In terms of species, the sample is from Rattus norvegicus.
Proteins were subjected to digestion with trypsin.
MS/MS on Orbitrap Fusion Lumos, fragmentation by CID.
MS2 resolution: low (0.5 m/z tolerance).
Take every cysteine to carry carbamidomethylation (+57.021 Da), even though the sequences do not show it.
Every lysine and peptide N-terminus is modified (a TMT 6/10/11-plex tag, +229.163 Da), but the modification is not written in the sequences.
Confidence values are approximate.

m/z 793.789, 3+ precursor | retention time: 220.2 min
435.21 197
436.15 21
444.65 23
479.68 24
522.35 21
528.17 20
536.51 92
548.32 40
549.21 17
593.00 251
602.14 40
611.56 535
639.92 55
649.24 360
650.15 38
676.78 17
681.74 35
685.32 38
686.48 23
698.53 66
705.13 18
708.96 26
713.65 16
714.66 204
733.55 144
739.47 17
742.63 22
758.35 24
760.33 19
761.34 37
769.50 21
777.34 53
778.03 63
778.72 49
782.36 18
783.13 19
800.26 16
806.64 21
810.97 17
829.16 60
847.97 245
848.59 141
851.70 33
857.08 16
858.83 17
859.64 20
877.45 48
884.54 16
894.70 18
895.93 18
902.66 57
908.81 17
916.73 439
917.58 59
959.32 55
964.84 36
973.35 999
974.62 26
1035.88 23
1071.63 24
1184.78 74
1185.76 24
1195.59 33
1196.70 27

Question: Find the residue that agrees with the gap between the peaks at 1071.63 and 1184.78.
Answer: Gap: 113.15 | Match: leucine or isoleucine (L/I) | Residue mass: 113.08

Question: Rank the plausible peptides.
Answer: GKENALLPNWLHLPVGY
Posterior probability: 99%

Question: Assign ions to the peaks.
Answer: [(435.21, "y4+"), (548.32, "y5+"), (685.32, "y6+"), (1195.59, "y10+"), (1071.63, "b6+"), (536.51, "b6++"), (1184.78, "b7+"), (593.00, "b7++"), (847.97, "b11++"), (916.73, "b12++"), (611.56, "b12+++"), (973.35, "b13++"), (649.24, "b13+++"), (714.66, "b15+++"), (733.55, "b16+++"), (436.15, "y4+ isotope"), (549.21, "y5+ isotope"), (1185.76, "b7+ isotope"), (1196.70, "y10+ isotope")]

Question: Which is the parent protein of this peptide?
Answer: Fumarylacetoacetase (Fah, P25093), residues 143 to 159.

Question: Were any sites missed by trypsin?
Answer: 1 in total, after K2.

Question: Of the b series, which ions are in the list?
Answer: b6, b7, b11, b12, b13, b15 and b16.

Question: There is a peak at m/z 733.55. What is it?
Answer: The ion b16+++ accounts for m/z 733.55: the first 16 residues (GKENALLPNWLHLPVG), charge 3+.